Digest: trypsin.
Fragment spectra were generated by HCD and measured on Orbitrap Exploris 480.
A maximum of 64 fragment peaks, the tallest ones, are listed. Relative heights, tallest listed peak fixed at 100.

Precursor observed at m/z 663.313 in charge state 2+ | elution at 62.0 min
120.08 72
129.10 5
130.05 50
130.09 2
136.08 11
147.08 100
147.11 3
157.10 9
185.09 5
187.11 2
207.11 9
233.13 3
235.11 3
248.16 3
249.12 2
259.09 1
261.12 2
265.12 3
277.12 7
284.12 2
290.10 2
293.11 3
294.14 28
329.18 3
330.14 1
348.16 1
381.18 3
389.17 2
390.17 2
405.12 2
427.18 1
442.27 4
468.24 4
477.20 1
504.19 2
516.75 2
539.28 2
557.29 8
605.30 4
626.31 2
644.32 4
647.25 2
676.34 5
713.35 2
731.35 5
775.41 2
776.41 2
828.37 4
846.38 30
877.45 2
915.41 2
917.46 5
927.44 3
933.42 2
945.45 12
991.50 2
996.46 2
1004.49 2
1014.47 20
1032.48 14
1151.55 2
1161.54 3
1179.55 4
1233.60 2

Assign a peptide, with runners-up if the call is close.
KAELDSSDVSFQ (prob. 0.99)

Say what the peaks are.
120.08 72 Imm-F
129.10 5 none
130.05 50 y(1)-NH3
130.09 2 none
136.08 11 none
147.08 100 y(1)
147.11 3 none
157.10 9 none
185.09 5 none
187.11 2 int. VS
207.11 9 int. SF-CO
233.13 3 none
235.11 3 int. SF
248.16 3 none
249.12 2 none
259.09 1 none
261.12 2 none
265.12 3 none
277.12 7 y(2)-NH3
284.12 2 none
290.10 2 int. DSS
293.11 3 none
294.14 28 y(2)
329.18 3 b(3)
330.14 1 none
348.16 1 none
381.18 3 y(3)
389.17 2 int. SSDV
390.17 2 none
405.12 2 int. DSSD
427.18 1 none
442.27 4 b(4)
468.24 4 none
477.20 1 none
504.19 2 none
516.75 2 b(10)^2+
539.28 2 b(5)-H2O
557.29 8 b(5)
605.30 4 none
626.31 2 b(6)-H2O
644.32 4 b(6)
647.25 2 none
676.34 5 none
713.35 2 b(7)-H2O
731.35 5 b(7)
775.41 2 none
776.41 2 none
828.37 4 b(8)-H2O
846.38 30 b(8)
877.45 2 none
915.41 2 none
917.46 5 a(9)
927.44 3 b(9)-H2O
933.42 2 none
945.45 12 b(9)
991.50 2 none
996.46 2 none
1004.49 2 a(10)
1014.47 20 b(10)-H2O
1032.48 14 b(10)
1151.55 2 a(11)
1161.54 3 b(11)-H2O
1179.55 4 b(11)
1233.60 2 none

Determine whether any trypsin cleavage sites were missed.
1 missed: after K1.